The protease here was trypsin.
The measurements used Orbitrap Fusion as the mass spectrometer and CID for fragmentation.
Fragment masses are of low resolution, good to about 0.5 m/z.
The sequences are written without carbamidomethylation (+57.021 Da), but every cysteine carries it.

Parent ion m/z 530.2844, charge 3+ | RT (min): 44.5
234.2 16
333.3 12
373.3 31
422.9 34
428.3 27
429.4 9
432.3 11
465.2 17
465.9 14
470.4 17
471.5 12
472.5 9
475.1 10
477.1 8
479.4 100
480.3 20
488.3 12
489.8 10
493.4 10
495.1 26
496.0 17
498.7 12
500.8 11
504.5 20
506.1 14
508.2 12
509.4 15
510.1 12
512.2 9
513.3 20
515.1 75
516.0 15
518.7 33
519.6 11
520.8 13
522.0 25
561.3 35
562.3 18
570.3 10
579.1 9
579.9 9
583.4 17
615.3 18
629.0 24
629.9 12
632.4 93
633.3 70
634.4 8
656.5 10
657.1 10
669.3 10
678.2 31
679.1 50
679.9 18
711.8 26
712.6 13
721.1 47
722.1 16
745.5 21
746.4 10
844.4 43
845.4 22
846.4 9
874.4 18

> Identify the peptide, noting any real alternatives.
NRVTDEEIAEVVSK - 0.99

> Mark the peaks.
{"y2": 234.2, "y3": 333.3, "y7²⁺": 373.3, "b7²⁺": 422.9, "y4": 432.3, "b8²⁺": 479.4, "b9²⁺": 515.1, "y5": 561.3, "b11²⁺": 629.0, "y6": 632.4, "b12²⁺": 678.2, "y7": 745.5, "y7 M+1": 746.4, "b7": 844.4, "b7 M+1": 845.4, "y8": 874.4}

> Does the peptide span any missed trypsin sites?
Yes: after R2 (1 in all).

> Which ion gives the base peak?
m/z 479.4 is assigned as b8²⁺, that is, the first 8 residues (NRVTDEEI), charge 2+.